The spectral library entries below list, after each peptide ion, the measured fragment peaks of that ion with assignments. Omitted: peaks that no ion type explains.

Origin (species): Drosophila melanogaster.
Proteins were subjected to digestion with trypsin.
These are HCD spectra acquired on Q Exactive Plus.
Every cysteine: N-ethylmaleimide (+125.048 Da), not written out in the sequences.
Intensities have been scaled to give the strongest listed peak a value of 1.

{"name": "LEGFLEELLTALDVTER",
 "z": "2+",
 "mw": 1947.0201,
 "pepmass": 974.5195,
 "mzs": [175.1190,201.1234,215.1392,243.1341,300.1556,318.1815,334.1397,372.1766,405.2094,419.2293,429.2120,447.2245,504.2782,619.3055,689.3500,732.3891,803.4261,818.3929,904.4736,931.4785,1017.5584,1130.6425,1216.6421,1259.6859,1329.7299,1388.7297,1501.8114],
 "intensities": [0.20,0.11,0.24,0.36,0.34,0.11,0.16,0.12,0.19,0.32,0.10,0.26,0.23,0.25,0.12,0.30,0.51,0.19,1.00,0.22,0.87,0.49,0.57,0.51,0.11,0.59,0.36],
 "ann": ["y1","int VT","a2","b2","b3","int GFL","int EGF","int LEE","y3","a4","b4-18","b4","y4","y5","b6","y6","y7","b7","y8","b8","y9","y10","b11","y11","b12","y12","y13"]}
P(correct): 0.99

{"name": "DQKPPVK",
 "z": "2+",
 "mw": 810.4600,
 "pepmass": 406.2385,
 "mzs": [70.0659,72.0815,84.0450,84.0815,88.0400,101.1077,129.1025,130.0865,147.1129,226.0818,227.0663,244.0929,283.6502,294.1812,340.2095,343.2342,348.7239,397.7220,422.2762,440.2869,469.2415,568.3826,665.3559],
 "intensities": [0.21,0.26,0.06,0.49,0.12,0.06,1.00,0.46,1.00,0.07,0.08,0.28,0.03,0.04,0.34,0.07,0.14,0.12,0.07,0.60,0.04,0.28,0.06],
 "ann": ["P immonium","V immonium","Q-17 immonium","K-17 immonium","a1","K immonium","y1-18","y1-17","y1","b2-18","b2-17","b2","b5^2+","int PPV","y6-17^2+","y3","y6^2+","parent-17^2+","y4-18","y4","b4","y5","b6"]}
P(correct): 0.99

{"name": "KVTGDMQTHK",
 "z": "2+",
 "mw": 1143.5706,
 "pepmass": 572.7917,
 "mzs": [84.0451,84.0814,101.0715,101.1078,110.0717,129.1024,130.0867,147.1129,210.1602,211.1444,228.1711,266.1613,284.1717,329.2187,385.2193,459.2104,491.2242,499.7398,501.2693,508.7435,563.7875,644.3195,759.3450,760.3619,816.3667,861.4199,899.4010,917.4143,998.4730,1016.4828],
 "intensities": [0.05,0.51,0.07,0.14,0.19,1.00,0.02,0.13,0.04,0.03,0.13,0.03,0.06,0.03,0.04,0.04,0.02,0.03,0.03,0.11,0.18,0.07,0.03,0.03,0.09,0.03,0.04,0.42,0.07,0.20],
 "ann": ["Q-17 immonium","K-17 immonium","Q immonium","a1","H immonium","y1-18","y1-17","y1","b2-18","b2-17","b2","y2-18","y2","b3","y3","y8^2+","b9-17^2+","b9^2+","b5","y9^2+","parent-18^2+","y5","y6","b7","y7","b8","y8-18","y8","b9","y9"]}
P(correct): 0.99

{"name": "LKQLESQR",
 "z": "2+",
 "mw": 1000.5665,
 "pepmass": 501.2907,
 "mzs": [84.0815,86.0971,102.0554,158.0927,175.1194,225.1598,242.1499,242.1866,303.1771,352.2325,370.2457,371.6953,390.2093,436.2350,444.7495,483.3287,492.2819,492.7778,519.2520,632.3364,742.3852,743.3708,760.3957],
 "intensities": [0.24,0.24,0.04,0.04,0.16,0.08,0.05,0.48,0.03,0.03,0.25,0.09,0.15,0.05,0.58,0.10,0.03,0.11,0.17,0.46,0.12,0.14,1.00],
 "ann": ["K-17 immonium","L/I immonium","E immonium","y1-17","y1","b2-17","int QL","b2","y2","b3-18","b3","y6-18^2+","y3","y7-17^2+","y7^2+","b4","parent-18^2+","parent-17^2+","y4","y5","y6-18","y6-17","y6"]}
P(correct): 0.99

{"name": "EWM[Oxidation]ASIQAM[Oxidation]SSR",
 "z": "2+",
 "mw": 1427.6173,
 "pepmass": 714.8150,
 "mzs": [101.0714,175.1189,262.1503,298.1194,349.1838,445.1540,463.1643,496.2174,516.1913,567.2566,631.3172,695.3129,744.4018,808.3984,831.4349,895.4324,902.4692,966.4644],
 "intensities": [0.16,0.48,0.14,0.17,0.18,1.00,0.14,0.18,0.18,0.23,0.31,0.70,0.16,0.38,0.19,0.65,0.22,0.58],
 "ann": ["Q immonium","y1","y2","b2-18","y3","b3-18","b3","y4","b4-18","y5","y6-64","y6","y7-64","y7","y8-64","y8","y9-64","y9"]}
P(correct): 0.99